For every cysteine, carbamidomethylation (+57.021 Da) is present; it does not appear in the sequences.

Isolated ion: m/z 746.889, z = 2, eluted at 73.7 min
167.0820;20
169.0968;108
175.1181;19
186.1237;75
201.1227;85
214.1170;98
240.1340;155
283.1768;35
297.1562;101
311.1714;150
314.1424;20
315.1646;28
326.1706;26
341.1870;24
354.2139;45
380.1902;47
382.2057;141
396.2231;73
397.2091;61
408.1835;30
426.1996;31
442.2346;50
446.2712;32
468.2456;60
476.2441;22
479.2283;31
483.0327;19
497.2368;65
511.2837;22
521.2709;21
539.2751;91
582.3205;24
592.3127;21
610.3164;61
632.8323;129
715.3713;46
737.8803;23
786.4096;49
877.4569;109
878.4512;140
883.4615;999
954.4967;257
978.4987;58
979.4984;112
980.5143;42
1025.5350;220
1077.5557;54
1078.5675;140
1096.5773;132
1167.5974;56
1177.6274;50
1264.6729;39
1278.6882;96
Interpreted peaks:
m/z 169.0968: internal PA
m/z 175.1181: y1
m/z 201.1227: a2
m/z 214.1170: internal AAA
m/z 240.1340: internal PAA
m/z 297.1562: internal APAG
m/z 311.1714: internal PAAA
m/z 326.1706: b3
m/z 382.2057: internal PAAAA
m/z 397.2091: b4
m/z 442.2346: y9++
m/z 446.2712: y4
m/z 468.2456: b5
m/z 511.2837: a6
m/z 521.2709: b6-H2O
m/z 539.2751: b6
m/z 582.3205: a7
m/z 592.3127: b7-H2O
m/z 610.3164: b7
m/z 632.8323: y14++
m/z 715.3713: y7
m/z 737.8803: p-H2O++
m/z 786.4096: y8
m/z 883.4615: y9
m/z 954.4967: y10
m/z 1025.5350: y11
m/z 1078.5675: y12-H2O
m/z 1096.5773: y12
m/z 1167.5974: y13
m/z 1264.6729: y14
First choice: DLPAAAAPAGPDSLAR
Confidence: near certain, 99%
Modifications: none; Monoisotopic mass: 1491.7682 Da; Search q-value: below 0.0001; Source protein: 6-phosphogluconolactonase (Pgls, A0A3L7IEA9); Position in protein: 57-72; Residues whose order the peaks leave open: D1-L2, G10-D12, S13-A15

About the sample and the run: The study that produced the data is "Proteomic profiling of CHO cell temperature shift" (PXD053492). The biological source of the sample is Cricetulus griseus. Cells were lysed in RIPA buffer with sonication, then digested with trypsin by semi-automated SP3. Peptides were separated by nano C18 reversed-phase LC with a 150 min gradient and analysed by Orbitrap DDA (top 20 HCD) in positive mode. The sample: strain: CHO-K1 (monoclonal antibody producing); material: cells; medium: SFM-II; treatment: temperature shift to 31 °C. Digestion was done with trypsin. The spectra come from Orbitrap Eclipse, and fragmentation was by HCD.